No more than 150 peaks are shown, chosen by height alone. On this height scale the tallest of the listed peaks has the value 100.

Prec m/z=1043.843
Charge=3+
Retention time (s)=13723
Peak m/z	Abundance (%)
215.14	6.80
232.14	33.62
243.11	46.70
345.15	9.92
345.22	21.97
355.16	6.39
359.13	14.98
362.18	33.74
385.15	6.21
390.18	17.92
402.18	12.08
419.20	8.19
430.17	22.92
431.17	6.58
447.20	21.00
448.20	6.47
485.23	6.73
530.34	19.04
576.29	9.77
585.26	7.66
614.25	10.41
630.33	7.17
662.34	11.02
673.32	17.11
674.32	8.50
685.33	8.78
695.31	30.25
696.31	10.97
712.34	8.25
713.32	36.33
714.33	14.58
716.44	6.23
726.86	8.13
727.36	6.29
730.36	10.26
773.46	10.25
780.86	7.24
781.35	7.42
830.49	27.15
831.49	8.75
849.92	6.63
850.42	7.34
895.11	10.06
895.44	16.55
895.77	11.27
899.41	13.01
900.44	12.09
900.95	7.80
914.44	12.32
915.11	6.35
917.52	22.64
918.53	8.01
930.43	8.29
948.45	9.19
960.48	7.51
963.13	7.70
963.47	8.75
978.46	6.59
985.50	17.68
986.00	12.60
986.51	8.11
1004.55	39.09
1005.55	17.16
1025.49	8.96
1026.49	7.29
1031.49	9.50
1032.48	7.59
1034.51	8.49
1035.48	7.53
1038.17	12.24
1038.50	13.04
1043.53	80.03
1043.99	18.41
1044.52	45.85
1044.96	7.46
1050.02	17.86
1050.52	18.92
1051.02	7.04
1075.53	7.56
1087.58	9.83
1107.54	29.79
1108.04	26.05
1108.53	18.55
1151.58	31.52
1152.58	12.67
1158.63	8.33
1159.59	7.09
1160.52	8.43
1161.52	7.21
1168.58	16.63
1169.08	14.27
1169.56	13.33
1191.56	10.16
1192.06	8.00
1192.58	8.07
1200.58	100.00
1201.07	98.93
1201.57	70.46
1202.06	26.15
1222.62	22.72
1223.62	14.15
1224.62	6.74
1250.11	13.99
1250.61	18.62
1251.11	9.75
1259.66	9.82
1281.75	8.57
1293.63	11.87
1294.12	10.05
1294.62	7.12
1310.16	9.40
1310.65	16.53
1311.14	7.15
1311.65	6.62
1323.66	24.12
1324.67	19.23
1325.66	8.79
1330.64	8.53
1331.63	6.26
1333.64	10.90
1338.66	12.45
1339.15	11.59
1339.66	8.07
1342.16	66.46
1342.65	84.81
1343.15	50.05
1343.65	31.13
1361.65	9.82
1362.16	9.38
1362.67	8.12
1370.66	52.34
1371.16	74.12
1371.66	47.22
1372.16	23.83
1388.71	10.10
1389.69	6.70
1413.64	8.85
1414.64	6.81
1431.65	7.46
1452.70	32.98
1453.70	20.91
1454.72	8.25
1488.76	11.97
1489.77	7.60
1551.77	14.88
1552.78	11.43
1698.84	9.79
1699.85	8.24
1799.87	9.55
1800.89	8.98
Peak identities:
232.14 y2 +GR
345.22 y3 +I
530.34 y4 +K[+57.0215]
716.44 y6 +SV
773.46 y7 +G
830.49 y8 +G
917.52 y9 +S
1004.55 y10 +S
1151.58 y11 +M[+15.9949]
576.29 y11²⁺
1222.62 y12 +A
1323.66 y13 +T
662.34 y13²⁺
1452.70 y14 +E
726.86 y14²⁺
1551.77 y15 +V
1698.84 y16 +F
849.92 y16²⁺
1799.87 y17 +T
900.44 y17²⁺
985.50 y19²⁺ +GL
1050.02 y20²⁺ +E
1107.54 y21²⁺ +D
1200.58 y22²⁺ +W
1250.11 y23²⁺ +V
1293.63 y24²⁺ +S
1342.16 y25²⁺ +P
1370.66 y26²⁺ +G
963.13 y27³⁺ +F
243.11 b3 +AGN
390.18 b4 +F
447.20 b5 +G
730.36 b8 +PSV
1431.65 b14
1087.58 y11-CH4SO
1259.66 y13-CH4SO
1388.71 y14-CH4SO
1075.53 y21-CH4SO²⁺
1191.56 y22-H2O²⁺
1333.64 y25-NH3²⁺
1338.66 y26-CH4SO²⁺
1361.65 y26-H2O²⁺
430.17 b5-NH3
614.25 b7-NH3
712.34 b8-H2O
713.32 b8-NH3
899.41 b9-NH3
1413.64 b14-H2O
362.18 a4
419.20 a5
1038.17 prec-NH3³⁺
215.14 LT internal
585.26 PSVWD internal
431.17 b5-NH3 isotope
448.20 b5 isotope
714.33 b8-NH3 isotope
727.36 y14²⁺ isotope
831.49 y8 isotope
850.42 y16²⁺ isotope
900.95 y17²⁺ isotope
918.53 y9 isotope
963.47 y27³⁺ isotope
986.00 y19²⁺ isotope
1005.55 y10 isotope
1038.50 prec-NH3³⁺ isotope
1050.52 y20²⁺ isotope
1051.02 y20²⁺ 2nd isotope
1108.04 y21²⁺ isotope
1108.53 y21²⁺ 2nd isotope
1152.58 y11 isotope
1192.06 y22-H2O²⁺ isotope
1201.07 y22²⁺ isotope
1201.57 y22²⁺ 2nd isotope
1223.62 y12 isotope
1224.62 y12 2nd isotope
1250.61 y23²⁺ isotope
1251.11 y23²⁺ 2nd isotope
1324.67 y13 isotope
1325.66 y13 2nd isotope
1339.15 y26-CH4SO²⁺ isotope
1339.66 y26-CH4SO²⁺ 2nd isotope
1342.65 y25²⁺ isotope
1343.15 y25²⁺ 2nd isotope
1343.65 y25²⁺ 3rd isotope
1362.16 y26-H2O²⁺ isotope
1362.67 y26-H2O²⁺ 2nd isotope
1371.16 y26²⁺ isotope
1371.66 y26²⁺ 2nd isotope
1372.16 y26²⁺ 3rd isotope
1414.64 b14-H2O isotope
1453.70 y14 isotope
1454.72 y14 2nd isotope
1552.78 y15 isotope
1800.89 y17 isotope
Proposed peptide: AGNFGPSVWDEGLTFVETAM[+15.9949]SSGGSVK[+57.0215]IGR
Match confidence: very likely
Matched intensity: 74%; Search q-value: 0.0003; Order not fixed by the main ion series: A1-N3, G12-L13, S25-V26, G29-R30

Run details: Recorded for this sample: organism: Synechococcus; treatment: cyanophage infection. The protease here was trypsin. Tandem mass spectra were obtained on Q Exactive by means of HCD fragmentation.